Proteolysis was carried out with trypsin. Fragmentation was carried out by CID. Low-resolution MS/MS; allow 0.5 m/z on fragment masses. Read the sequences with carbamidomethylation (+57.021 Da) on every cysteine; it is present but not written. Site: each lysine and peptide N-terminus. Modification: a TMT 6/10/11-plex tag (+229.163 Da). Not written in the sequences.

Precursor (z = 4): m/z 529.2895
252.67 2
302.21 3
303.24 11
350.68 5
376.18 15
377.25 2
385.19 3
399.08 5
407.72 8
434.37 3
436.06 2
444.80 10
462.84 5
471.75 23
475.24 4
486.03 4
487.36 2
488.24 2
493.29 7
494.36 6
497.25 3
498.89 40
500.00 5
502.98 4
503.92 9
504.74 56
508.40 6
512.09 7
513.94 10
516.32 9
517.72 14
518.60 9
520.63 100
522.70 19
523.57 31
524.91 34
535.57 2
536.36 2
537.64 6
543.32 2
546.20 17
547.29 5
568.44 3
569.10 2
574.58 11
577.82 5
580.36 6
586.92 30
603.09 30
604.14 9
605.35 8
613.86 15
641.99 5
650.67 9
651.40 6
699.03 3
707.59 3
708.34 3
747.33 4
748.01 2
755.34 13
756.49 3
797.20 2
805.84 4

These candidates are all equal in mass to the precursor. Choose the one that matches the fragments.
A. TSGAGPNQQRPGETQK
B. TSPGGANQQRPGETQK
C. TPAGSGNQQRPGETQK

A: TSGAGPNQQRPGETQK. A count of matched b and y ions gives 19 for A, 14 for B and 16 for C.

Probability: 99%
Peak labels: 376.18 is y1, 444.80 is y6²⁺, 522.70 is y7²⁺, 586.92 is y8²⁺, 650.67 is y9²⁺, 504.74 is y11³⁺, 523.57 is y12³⁺, 475.24 is b3, 546.20 is b4, 603.09 is b5, 471.75 is b8²⁺, 613.86 is b10²⁺, 755.34 is b13²⁺, 303.24 is y3²⁺ or a1, 524.91 is prec-H2O⁴⁺, 377.25 is y1 M+1, 547.29 is b4 M+1, 604.14 is b5 M+1